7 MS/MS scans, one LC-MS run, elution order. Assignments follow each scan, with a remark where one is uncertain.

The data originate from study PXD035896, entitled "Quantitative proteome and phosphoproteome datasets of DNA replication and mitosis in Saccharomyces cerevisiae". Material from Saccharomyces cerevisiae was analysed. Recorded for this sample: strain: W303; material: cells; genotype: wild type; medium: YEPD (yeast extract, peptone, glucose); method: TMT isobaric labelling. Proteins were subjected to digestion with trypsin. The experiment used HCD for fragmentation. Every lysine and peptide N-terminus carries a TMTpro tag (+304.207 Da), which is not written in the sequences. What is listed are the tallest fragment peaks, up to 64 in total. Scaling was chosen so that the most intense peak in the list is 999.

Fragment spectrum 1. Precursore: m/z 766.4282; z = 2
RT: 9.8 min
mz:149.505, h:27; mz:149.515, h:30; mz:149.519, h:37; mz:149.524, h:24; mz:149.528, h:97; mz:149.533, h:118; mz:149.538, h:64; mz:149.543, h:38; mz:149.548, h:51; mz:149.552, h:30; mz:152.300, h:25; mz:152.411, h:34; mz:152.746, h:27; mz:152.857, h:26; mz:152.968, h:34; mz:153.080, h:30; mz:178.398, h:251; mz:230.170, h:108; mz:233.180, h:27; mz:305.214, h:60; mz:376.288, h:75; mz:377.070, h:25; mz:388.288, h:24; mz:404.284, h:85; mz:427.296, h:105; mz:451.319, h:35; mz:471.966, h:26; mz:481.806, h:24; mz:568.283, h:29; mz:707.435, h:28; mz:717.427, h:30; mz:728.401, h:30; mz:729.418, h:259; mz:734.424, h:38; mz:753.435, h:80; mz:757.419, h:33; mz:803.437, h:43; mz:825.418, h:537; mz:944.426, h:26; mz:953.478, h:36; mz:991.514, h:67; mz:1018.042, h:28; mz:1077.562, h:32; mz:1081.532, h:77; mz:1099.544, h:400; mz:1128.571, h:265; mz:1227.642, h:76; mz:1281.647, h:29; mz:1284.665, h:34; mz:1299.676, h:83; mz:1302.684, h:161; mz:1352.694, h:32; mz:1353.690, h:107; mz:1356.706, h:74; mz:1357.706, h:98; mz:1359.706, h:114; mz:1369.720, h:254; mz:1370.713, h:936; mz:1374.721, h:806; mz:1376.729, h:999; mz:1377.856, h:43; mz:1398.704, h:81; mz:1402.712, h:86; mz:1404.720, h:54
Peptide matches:
  VHFDQAGK, carrying a sodium ion in place of a proton (+21.982 Da) at an undetermined site	0.90
Ion assignments:
mz:149.505, h:27, label:none; mz:149.515, h:30, label:none; mz:149.519, h:37, label:none; mz:149.524, h:24, label:none; mz:149.528, h:97, label:none; mz:149.533, h:118, label:none; mz:149.538, h:64, label:none; mz:149.543, h:38, label:none; mz:149.548, h:51, label:none; mz:149.552, h:30, label:none; mz:152.300, h:25, label:none; mz:152.411, h:34, label:none; mz:152.746, h:27, label:none; mz:152.857, h:26, label:none; mz:152.968, h:34, label:none; mz:153.080, h:30, label:none; mz:178.398, h:251, label:none; mz:230.170, h:108, label:none; mz:233.180, h:27, label:none; mz:305.214, h:60, label:whole tag; mz:376.288, h:75, label:a1; mz:377.070, h:25, label:none; mz:388.288, h:24, label:none; mz:404.284, h:85, label:b1; mz:427.296, h:105, label:none; mz:451.319, h:35, label:y1; mz:471.966, h:26, label:none; mz:481.806, h:24, label:none; mz:568.283, h:29, label:none; mz:707.435, h:28, label:y4; mz:717.427, h:30, label:none; mz:728.401, h:30, label:none; mz:729.418, h:259, label:none; mz:734.424, h:38, label:none; mz:753.435, h:80, label:none; mz:757.419, h:33, label:precursor-H2O^2; mz:803.437, h:43, label:none; mz:825.418, h:537, label:b4; mz:944.426, h:26, label:none; mz:953.478, h:36, label:b5; mz:991.514, h:67, label:y6; mz:1018.042, h:28, label:none; mz:1077.562, h:32, label:none; mz:1081.532, h:77, label:b7; mz:1099.544, h:400, label:none; mz:1128.571, h:265, label:y7; mz:1227.642, h:76, label:none; mz:1281.647, h:29, label:none; mz:1284.665, h:34, label:none; mz:1299.676, h:83, label:none; mz:1302.684, h:161, label:none; mz:1352.694, h:32, label:none; mz:1353.690, h:107, label:none; mz:1356.706, h:74, label:none; mz:1357.706, h:98, label:none; mz:1359.706, h:114, label:none; mz:1369.720, h:254, label:none; mz:1370.713, h:936, label:none; mz:1374.721, h:806, label:none; mz:1376.729, h:999, label:none; mz:1377.856, h:43, label:none; mz:1398.704, h:81, label:none; mz:1402.712, h:86, label:none; mz:1404.720, h:54, label:none

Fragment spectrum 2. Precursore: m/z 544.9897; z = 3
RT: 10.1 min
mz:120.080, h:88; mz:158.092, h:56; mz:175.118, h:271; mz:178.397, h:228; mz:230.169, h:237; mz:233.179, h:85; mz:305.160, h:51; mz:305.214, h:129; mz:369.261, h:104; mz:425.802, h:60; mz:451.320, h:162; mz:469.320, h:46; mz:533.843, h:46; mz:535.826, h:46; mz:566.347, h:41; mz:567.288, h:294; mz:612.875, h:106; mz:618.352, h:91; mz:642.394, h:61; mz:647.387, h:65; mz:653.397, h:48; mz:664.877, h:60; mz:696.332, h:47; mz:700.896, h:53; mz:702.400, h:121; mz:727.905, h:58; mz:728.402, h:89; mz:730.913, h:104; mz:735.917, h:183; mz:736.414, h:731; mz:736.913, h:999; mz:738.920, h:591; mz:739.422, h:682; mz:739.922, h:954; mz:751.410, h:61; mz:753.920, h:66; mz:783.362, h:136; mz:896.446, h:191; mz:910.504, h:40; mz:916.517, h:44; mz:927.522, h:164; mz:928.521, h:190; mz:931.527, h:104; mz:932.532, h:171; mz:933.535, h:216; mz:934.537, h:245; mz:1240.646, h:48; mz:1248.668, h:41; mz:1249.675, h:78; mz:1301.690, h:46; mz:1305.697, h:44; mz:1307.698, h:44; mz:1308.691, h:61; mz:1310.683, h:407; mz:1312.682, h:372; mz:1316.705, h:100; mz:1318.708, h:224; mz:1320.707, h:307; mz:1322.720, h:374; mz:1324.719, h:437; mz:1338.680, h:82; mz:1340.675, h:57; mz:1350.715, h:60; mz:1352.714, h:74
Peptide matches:
  KLSEGTSFR	0.90
Molecular formula: C60[13C]14H123N15[15N]4O21
Residues the ladder does not order: G5-T6, S7-F8
Ion assignments:
mz:120.080, h:88, label:immonium F; mz:158.092, h:56, label:y1-NH3; mz:175.118, h:271, label:y1; mz:178.397, h:228, label:none; mz:230.169, h:237, label:none; mz:233.179, h:85, label:none; mz:305.160, h:51, label:y2-NH3; mz:305.214, h:129, label:whole tag; mz:369.261, h:104, label:b1^2; mz:425.802, h:60, label:b2^2; mz:451.320, h:162, label:none; mz:469.320, h:46, label:b3^2; mz:533.843, h:46, label:b4^2; mz:535.826, h:46, label:none; mz:566.347, h:41, label:none; mz:567.288, h:294, label:y5; mz:612.875, h:106, label:b6^2; mz:618.352, h:91, label:none; mz:642.394, h:61, label:none; mz:647.387, h:65, label:b7-H2O^2; mz:653.397, h:48, label:none; mz:664.877, h:60, label:none; mz:696.332, h:47, label:y6; mz:700.896, h:53, label:none; mz:702.400, h:121, label:none; mz:727.905, h:58, label:none; mz:728.402, h:89, label:none; mz:730.913, h:104, label:none; mz:735.917, h:183, label:none; mz:736.414, h:731, label:none; mz:736.913, h:999, label:none; mz:738.920, h:591, label:none; mz:739.422, h:682, label:none; mz:739.922, h:954, label:none; mz:751.410, h:61, label:none; mz:753.920, h:66, label:none; mz:783.362, h:136, label:y7; mz:896.446, h:191, label:y8; mz:910.504, h:40, label:none; mz:916.517, h:44, label:none; mz:927.522, h:164, label:none; mz:928.521, h:190, label:none; mz:931.527, h:104, label:none; mz:932.532, h:171, label:none; mz:933.535, h:216, label:none; mz:934.537, h:245, label:none; mz:1240.646, h:48, label:none; mz:1248.668, h:41, label:none; mz:1249.675, h:78, label:none; mz:1301.690, h:46, label:none; mz:1305.697, h:44, label:none; mz:1307.698, h:44, label:none; mz:1308.691, h:61, label:none; mz:1310.683, h:407, label:none; mz:1312.682, h:372, label:none; mz:1316.705, h:100, label:none; mz:1318.708, h:224, label:none; mz:1320.707, h:307, label:none; mz:1322.720, h:374, label:none; mz:1324.719, h:437, label:none; mz:1338.680, h:82, label:none; mz:1340.675, h:57, label:none; mz:1350.715, h:60, label:none; mz:1352.714, h:74, label:none

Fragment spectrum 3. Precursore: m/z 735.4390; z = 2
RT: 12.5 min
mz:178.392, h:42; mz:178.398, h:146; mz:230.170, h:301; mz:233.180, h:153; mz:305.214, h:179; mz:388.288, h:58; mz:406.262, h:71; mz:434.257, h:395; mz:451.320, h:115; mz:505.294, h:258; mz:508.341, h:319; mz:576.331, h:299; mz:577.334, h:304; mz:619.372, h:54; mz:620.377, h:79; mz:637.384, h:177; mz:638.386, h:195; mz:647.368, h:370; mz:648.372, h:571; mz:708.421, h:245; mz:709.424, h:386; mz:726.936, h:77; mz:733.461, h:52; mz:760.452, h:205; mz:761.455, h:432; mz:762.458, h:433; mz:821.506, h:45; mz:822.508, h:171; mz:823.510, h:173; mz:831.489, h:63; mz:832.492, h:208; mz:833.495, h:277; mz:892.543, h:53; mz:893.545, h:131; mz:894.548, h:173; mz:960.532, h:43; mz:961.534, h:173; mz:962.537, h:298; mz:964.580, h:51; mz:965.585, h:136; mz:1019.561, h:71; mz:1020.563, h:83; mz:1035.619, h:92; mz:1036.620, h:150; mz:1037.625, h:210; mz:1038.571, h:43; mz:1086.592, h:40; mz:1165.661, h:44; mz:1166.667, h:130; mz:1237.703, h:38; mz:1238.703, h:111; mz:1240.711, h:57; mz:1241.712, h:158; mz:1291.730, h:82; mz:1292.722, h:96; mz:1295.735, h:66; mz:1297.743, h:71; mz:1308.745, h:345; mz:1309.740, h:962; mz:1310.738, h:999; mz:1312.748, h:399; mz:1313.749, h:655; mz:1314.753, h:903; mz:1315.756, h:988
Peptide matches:
  EAAAIAEGK selected as M+2	0.99
Molecular formula: C52[13C]14H112N12[15N]4O20
Organism: Saccharomyces cerevisiae
Residues the ladder does not order: none
Ion assignments:
mz:178.392, h:42, label:none; mz:178.398, h:146, label:none; mz:230.170, h:301, label:none; mz:233.180, h:153, label:none; mz:305.214, h:179, label:whole tag; mz:388.288, h:58, label:none; mz:406.262, h:71, label:a1; mz:434.257, h:395, label:b1; mz:451.320, h:115, label:y1; mz:505.294, h:258, label:b2; mz:508.341, h:319, label:y2; mz:576.331, h:299, label:b3; mz:577.334, h:304, label:b3 13C; mz:619.372, h:54, label:y3-H2O; mz:620.377, h:79, label:y3-H2O 13C; mz:637.384, h:177, label:y3; mz:638.386, h:195, label:y3 13C; mz:647.368, h:370, label:b4; mz:648.372, h:571, label:b4 13C; mz:708.421, h:245, label:y4; mz:709.424, h:386, label:y4 13C; mz:726.936, h:77, label:none; mz:733.461, h:52, label:none; mz:760.452, h:205, label:b5; mz:761.455, h:432, label:b5 13C; mz:762.458, h:433, label:b5 13C2; mz:821.506, h:45, label:y5; mz:822.508, h:171, label:y5 13C; mz:823.510, h:173, label:y5 13C2; mz:831.489, h:63, label:b6; mz:832.492, h:208, label:b6 13C; mz:833.495, h:277, label:b6 13C2; mz:892.543, h:53, label:y6; mz:893.545, h:131, label:y6 13C; mz:894.548, h:173, label:y6 13C2; mz:960.532, h:43, label:b7; mz:961.534, h:173, label:b7 13C; mz:962.537, h:298, label:b7 13C2; mz:964.580, h:51, label:none; mz:965.585, h:136, label:none; mz:1019.561, h:71, label:none; mz:1020.563, h:83, label:none; mz:1035.619, h:92, label:none; mz:1036.620, h:150, label:none; mz:1037.625, h:210, label:none; mz:1038.571, h:43, label:none; mz:1086.592, h:40, label:none; mz:1165.661, h:44, label:none; mz:1166.667, h:130, label:none; mz:1237.703, h:38, label:none; mz:1238.703, h:111, label:none; mz:1240.711, h:57, label:none; mz:1241.712, h:158, label:none; mz:1291.730, h:82, label:none; mz:1292.722, h:96, label:none; mz:1295.735, h:66, label:none; mz:1297.743, h:71, label:none; mz:1308.745, h:345, label:none; mz:1309.740, h:962, label:none; mz:1310.738, h:999, label:none; mz:1312.748, h:399, label:none; mz:1313.749, h:655, label:none; mz:1314.753, h:903, label:none; mz:1315.756, h:988, label:none

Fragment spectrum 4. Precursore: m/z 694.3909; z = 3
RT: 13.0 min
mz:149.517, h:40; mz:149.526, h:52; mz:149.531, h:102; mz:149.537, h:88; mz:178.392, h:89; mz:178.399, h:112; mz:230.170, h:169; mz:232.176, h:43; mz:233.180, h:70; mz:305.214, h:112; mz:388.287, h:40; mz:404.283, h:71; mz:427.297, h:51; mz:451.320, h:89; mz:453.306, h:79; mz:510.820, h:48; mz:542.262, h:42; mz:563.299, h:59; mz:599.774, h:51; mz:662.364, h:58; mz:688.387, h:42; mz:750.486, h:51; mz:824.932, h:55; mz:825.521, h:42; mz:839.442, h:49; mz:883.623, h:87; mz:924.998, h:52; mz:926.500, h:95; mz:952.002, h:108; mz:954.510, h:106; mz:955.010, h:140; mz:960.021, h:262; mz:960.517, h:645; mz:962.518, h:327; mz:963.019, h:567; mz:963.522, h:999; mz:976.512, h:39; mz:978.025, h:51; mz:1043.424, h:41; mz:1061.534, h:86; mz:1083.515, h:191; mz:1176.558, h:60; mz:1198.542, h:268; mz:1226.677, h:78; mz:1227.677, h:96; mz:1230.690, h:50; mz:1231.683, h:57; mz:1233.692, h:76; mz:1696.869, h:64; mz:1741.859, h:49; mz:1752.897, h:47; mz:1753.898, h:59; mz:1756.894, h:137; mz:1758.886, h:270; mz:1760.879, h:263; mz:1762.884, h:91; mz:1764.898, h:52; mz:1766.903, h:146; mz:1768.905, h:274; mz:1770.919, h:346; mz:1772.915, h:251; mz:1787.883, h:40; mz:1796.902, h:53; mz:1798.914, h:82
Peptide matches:
  VNQGWGDDKK with a sodium ion in place of a proton (+21.982 Da) (unlocalised)	0.35
  something unlisted	0.65
Ion assignments:
mz:149.517, h:40, label:none; mz:149.526, h:52, label:none; mz:149.531, h:102, label:none; mz:149.537, h:88, label:none; mz:178.392, h:89, label:none; mz:178.399, h:112, label:none; mz:230.170, h:169, label:none; mz:232.176, h:43, label:none; mz:233.180, h:70, label:none; mz:305.214, h:112, label:whole tag; mz:388.287, h:40, label:none; mz:404.283, h:71, label:b1; mz:427.297, h:51, label:none; mz:451.320, h:89, label:y1; mz:453.306, h:79, label:none; mz:510.820, h:48, label:none; mz:542.262, h:42, label:none; mz:563.299, h:59, label:none; mz:599.774, h:51, label:none; mz:662.364, h:58, label:none; mz:688.387, h:42, label:precursor-H2O^3; mz:750.486, h:51, label:none; mz:824.932, h:55, label:none; mz:825.521, h:42, label:none; mz:839.442, h:49, label:y9^2; mz:883.623, h:87, label:y2; mz:924.998, h:52, label:none; mz:926.500, h:95, label:none; mz:952.002, h:108, label:none; mz:954.510, h:106, label:none; mz:955.010, h:140, label:none; mz:960.021, h:262, label:none; mz:960.517, h:645, label:none; mz:962.518, h:327, label:none; mz:963.019, h:567, label:none; mz:963.522, h:999, label:none; mz:976.512, h:39, label:none; mz:978.025, h:51, label:none; mz:1043.424, h:41, label:none; mz:1061.534, h:86, label:none; mz:1083.515, h:191, label:b7; mz:1176.558, h:60, label:none; mz:1198.542, h:268, label:b8; mz:1226.677, h:78, label:none; mz:1227.677, h:96, label:none; mz:1230.690, h:50, label:none; mz:1231.683, h:57, label:none; mz:1233.692, h:76, label:none; mz:1696.869, h:64, label:none; mz:1741.859, h:49, label:none; mz:1752.897, h:47, label:none; mz:1753.898, h:59, label:none; mz:1756.894, h:137, label:none; mz:1758.886, h:270, label:none; mz:1760.879, h:263, label:none; mz:1762.884, h:91, label:none; mz:1764.898, h:52, label:none; mz:1766.903, h:146, label:none; mz:1768.905, h:274, label:none; mz:1770.919, h:346, label:none; mz:1772.915, h:251, label:none; mz:1787.883, h:40, label:none; mz:1796.902, h:53, label:none; mz:1798.914, h:82, label:none

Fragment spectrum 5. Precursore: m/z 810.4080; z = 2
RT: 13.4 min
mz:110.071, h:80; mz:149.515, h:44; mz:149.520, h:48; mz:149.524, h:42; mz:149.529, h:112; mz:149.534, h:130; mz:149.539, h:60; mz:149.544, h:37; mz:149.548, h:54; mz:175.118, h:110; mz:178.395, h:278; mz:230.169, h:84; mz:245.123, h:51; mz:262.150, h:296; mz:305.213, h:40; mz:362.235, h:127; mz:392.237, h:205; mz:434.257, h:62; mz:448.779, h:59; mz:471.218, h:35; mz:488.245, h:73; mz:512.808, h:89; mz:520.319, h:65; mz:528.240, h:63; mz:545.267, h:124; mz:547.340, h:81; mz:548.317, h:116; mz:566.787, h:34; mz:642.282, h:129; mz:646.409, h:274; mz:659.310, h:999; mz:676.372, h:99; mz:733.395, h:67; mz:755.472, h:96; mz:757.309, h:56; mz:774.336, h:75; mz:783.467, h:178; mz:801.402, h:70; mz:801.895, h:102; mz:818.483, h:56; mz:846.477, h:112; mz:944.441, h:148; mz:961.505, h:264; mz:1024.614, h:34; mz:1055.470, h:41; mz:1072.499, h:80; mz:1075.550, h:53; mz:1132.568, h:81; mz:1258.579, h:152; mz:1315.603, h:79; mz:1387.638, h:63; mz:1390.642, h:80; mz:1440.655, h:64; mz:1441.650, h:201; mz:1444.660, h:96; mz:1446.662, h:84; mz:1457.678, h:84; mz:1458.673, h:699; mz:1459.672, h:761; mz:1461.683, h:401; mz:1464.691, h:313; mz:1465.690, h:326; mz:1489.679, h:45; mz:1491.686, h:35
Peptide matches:
  GWQGLDNGPESR	0.99
Molecular formula: C63[13C]7H107N19[15N]2O23
Organism: Saccharomyces cerevisiae
Residues the ladder does not order: P9-E10
Ion assignments:
mz:110.071, h:80, label:none; mz:149.515, h:44, label:none; mz:149.520, h:48, label:none; mz:149.524, h:42, label:none; mz:149.529, h:112, label:none; mz:149.534, h:130, label:none; mz:149.539, h:60, label:none; mz:149.544, h:37, label:none; mz:149.548, h:54, label:none; mz:175.118, h:110, label:y1; mz:178.395, h:278, label:none; mz:230.169, h:84, label:none; mz:245.123, h:51, label:y2-NH3; mz:262.150, h:296, label:y2; mz:305.213, h:40, label:whole tag; mz:362.235, h:127, label:b1; mz:392.237, h:205, label:none; mz:434.257, h:62, label:none; mz:448.779, h:59, label:none; mz:471.218, h:35, label:y4-NH3; mz:488.245, h:73, label:y4; mz:512.808, h:89, label:none; mz:520.319, h:65, label:a2; mz:528.240, h:63, label:y5-NH3; mz:545.267, h:124, label:y5; mz:547.340, h:81, label:none; mz:548.317, h:116, label:b2; mz:566.787, h:34, label:none; mz:642.282, h:129, label:y6-NH3; mz:646.409, h:274, label:none; mz:659.310, h:999, label:y6; mz:676.372, h:99, label:b3; mz:733.395, h:67, label:b4; mz:755.472, h:96, label:none; mz:757.309, h:56, label:y7-NH3; mz:774.336, h:75, label:y7; mz:783.467, h:178, label:none; mz:801.402, h:70, label:precursor-H2O^2; mz:801.895, h:102, label:precursor-NH3^2; mz:818.483, h:56, label:a5; mz:846.477, h:112, label:b5; mz:944.441, h:148, label:y9; mz:961.505, h:264, label:b6; mz:1024.614, h:34, label:none; mz:1055.470, h:41, label:y10-NH3; mz:1072.499, h:80, label:y10; mz:1075.550, h:53, label:b7; mz:1132.568, h:81, label:b8; mz:1258.579, h:152, label:y11; mz:1315.603, h:79, label:none; mz:1387.638, h:63, label:none; mz:1390.642, h:80, label:none; mz:1440.655, h:64, label:none; mz:1441.650, h:201, label:none; mz:1444.660, h:96, label:none; mz:1446.662, h:84, label:none; mz:1457.678, h:84, label:none; mz:1458.673, h:699, label:none; mz:1459.672, h:761, label:none; mz:1461.683, h:401, label:none; mz:1464.691, h:313, label:none; mz:1465.690, h:326, label:none; mz:1489.679, h:45, label:none; mz:1491.686, h:35, label:none

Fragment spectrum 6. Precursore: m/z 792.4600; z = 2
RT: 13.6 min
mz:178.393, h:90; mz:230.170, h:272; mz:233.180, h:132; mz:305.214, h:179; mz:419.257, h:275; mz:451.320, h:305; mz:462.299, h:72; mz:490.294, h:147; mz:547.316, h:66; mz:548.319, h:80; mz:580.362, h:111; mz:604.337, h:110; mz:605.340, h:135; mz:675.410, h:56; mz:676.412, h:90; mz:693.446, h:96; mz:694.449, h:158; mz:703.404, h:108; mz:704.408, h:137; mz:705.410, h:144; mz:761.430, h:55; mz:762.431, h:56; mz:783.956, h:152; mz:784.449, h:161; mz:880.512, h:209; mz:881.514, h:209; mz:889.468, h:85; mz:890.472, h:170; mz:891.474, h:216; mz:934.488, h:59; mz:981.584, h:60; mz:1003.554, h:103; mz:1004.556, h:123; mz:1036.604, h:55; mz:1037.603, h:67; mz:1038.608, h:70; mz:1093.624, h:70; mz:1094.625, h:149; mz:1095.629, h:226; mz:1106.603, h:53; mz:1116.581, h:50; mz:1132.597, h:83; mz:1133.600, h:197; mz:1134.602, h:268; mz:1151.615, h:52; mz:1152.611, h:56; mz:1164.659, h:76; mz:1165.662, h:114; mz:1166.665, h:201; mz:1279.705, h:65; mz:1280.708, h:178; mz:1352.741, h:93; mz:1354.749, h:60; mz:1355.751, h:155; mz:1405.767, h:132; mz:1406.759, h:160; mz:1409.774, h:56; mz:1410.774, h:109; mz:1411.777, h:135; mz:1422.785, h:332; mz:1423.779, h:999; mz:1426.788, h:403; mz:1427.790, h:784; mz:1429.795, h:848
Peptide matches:
  NAGGVGELEK selected as M+2	0.90
Molecular formula: C56[13C]14H118N14[15N]4O22
Organism: Saccharomyces cerevisiae
Residues the ladder does not order: G6-E7
Ion assignments:
mz:178.393, h:90, label:none; mz:230.170, h:272, label:none; mz:233.180, h:132, label:none; mz:305.214, h:179, label:whole tag; mz:419.257, h:275, label:b1; mz:451.320, h:305, label:y1; mz:462.299, h:72, label:a2; mz:490.294, h:147, label:b2; mz:547.316, h:66, label:b3; mz:548.319, h:80, label:b3 13C; mz:580.362, h:111, label:y2; mz:604.337, h:110, label:b4; mz:605.340, h:135, label:b4 13C; mz:675.410, h:56, label:a5; mz:676.412, h:90, label:a5 13C; mz:693.446, h:96, label:y3; mz:694.449, h:158, label:y3 13C; mz:703.404, h:108, label:b5; mz:704.408, h:137, label:b5 13C; mz:705.410, h:144, label:b5 13C2; mz:761.430, h:55, label:none; mz:762.431, h:56, label:none; mz:783.956, h:152, label:none; mz:784.449, h:161, label:none; mz:880.512, h:209, label:none; mz:881.514, h:209, label:none; mz:889.468, h:85, label:b7; mz:890.472, h:170, label:b7 13C; mz:891.474, h:216, label:b7 13C2; mz:934.488, h:59, label:none; mz:981.584, h:60, label:none; mz:1003.554, h:103, label:none; mz:1004.556, h:123, label:none; mz:1036.604, h:55, label:none; mz:1037.603, h:67, label:none; mz:1038.608, h:70, label:none; mz:1093.624, h:70, label:none; mz:1094.625, h:149, label:none; mz:1095.629, h:226, label:none; mz:1106.603, h:53, label:none; mz:1116.581, h:50, label:none; mz:1132.597, h:83, label:none; mz:1133.600, h:197, label:none; mz:1134.602, h:268, label:none; mz:1151.615, h:52, label:none; mz:1152.611, h:56, label:none; mz:1164.659, h:76, label:none; mz:1165.662, h:114, label:none; mz:1166.665, h:201, label:none; mz:1279.705, h:65, label:none; mz:1280.708, h:178, label:none; mz:1352.741, h:93, label:none; mz:1354.749, h:60, label:none; mz:1355.751, h:155, label:none; mz:1405.767, h:132, label:none; mz:1406.759, h:160, label:none; mz:1409.774, h:56, label:none; mz:1410.774, h:109, label:none; mz:1411.777, h:135, label:none; mz:1422.785, h:332, label:none; mz:1423.779, h:999, label:none; mz:1426.788, h:403, label:none; mz:1427.790, h:784, label:none; mz:1429.795, h:848, label:none

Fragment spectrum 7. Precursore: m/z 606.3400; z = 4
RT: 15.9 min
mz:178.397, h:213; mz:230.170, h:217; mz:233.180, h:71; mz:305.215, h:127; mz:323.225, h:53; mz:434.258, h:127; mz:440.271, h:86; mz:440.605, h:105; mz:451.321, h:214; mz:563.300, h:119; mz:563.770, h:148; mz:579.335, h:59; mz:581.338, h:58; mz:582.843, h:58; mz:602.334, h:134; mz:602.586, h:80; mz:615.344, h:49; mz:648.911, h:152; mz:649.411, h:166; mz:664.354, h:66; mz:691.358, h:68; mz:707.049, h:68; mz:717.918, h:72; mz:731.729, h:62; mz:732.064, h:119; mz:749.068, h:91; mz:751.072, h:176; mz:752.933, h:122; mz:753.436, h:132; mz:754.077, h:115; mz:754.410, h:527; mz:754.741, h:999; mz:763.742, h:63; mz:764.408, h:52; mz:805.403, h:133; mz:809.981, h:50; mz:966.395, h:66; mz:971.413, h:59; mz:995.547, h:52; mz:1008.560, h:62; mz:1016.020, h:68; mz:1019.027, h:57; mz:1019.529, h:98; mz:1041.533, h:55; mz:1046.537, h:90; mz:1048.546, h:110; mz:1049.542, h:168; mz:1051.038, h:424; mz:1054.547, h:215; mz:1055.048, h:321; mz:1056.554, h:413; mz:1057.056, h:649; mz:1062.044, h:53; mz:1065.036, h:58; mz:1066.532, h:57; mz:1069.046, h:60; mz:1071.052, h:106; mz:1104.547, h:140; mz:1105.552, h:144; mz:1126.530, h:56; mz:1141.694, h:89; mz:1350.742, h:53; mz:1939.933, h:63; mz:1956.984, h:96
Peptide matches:
  EEQNIADGVEQKK with a sodium ion in place of a proton (+21.982 Da); the site is not settled	0.40
  something unlisted	0.60
Ion assignments:
mz:178.397, h:213, label:none; mz:230.170, h:217, label:none; mz:233.180, h:71, label:none; mz:305.215, h:127, label:whole tag; mz:323.225, h:53, label:none; mz:434.258, h:127, label:b1; mz:440.271, h:86, label:none; mz:440.605, h:105, label:none; mz:451.321, h:214, label:y1; mz:563.300, h:119, label:b2; mz:563.770, h:148, label:none; mz:579.335, h:59, label:none; mz:581.338, h:58, label:none; mz:582.843, h:58, label:none; mz:602.334, h:134, label:none; mz:602.586, h:80, label:none; mz:615.344, h:49, label:none; mz:648.911, h:152, label:y6^2; mz:649.411, h:166, label:y6^2 13C; mz:664.354, h:66, label:none; mz:691.358, h:68, label:b3; mz:707.049, h:68, label:none; mz:717.918, h:72, label:none; mz:731.729, h:62, label:none; mz:732.064, h:119, label:none; mz:749.068, h:91, label:none; mz:751.072, h:176, label:none; mz:752.933, h:122, label:y8^2; mz:753.436, h:132, label:y8^2 13C; mz:754.077, h:115, label:none; mz:754.410, h:527, label:none; mz:754.741, h:999, label:none; mz:763.742, h:63, label:none; mz:764.408, h:52, label:none; mz:805.403, h:133, label:b4; mz:809.981, h:50, label:none; mz:966.395, h:66, label:none; mz:971.413, h:59, label:none; mz:995.547, h:52, label:none; mz:1008.560, h:62, label:none; mz:1016.020, h:68, label:none; mz:1019.027, h:57, label:none; mz:1019.529, h:98, label:none; mz:1041.533, h:55, label:none; mz:1046.537, h:90, label:none; mz:1048.546, h:110, label:none; mz:1049.542, h:168, label:none; mz:1051.038, h:424, label:none; mz:1054.547, h:215, label:none; mz:1055.048, h:321, label:none; mz:1056.554, h:413, label:none; mz:1057.056, h:649, label:none; mz:1062.044, h:53, label:none; mz:1065.036, h:58, label:none; mz:1066.532, h:57, label:none; mz:1069.046, h:60, label:none; mz:1071.052, h:106, label:none; mz:1104.547, h:140, label:none; mz:1105.552, h:144, label:none; mz:1126.530, h:56, label:b7; mz:1141.694, h:89, label:none; mz:1350.742, h:53, label:none; mz:1939.933, h:63, label:none; mz:1956.984, h:96, label:none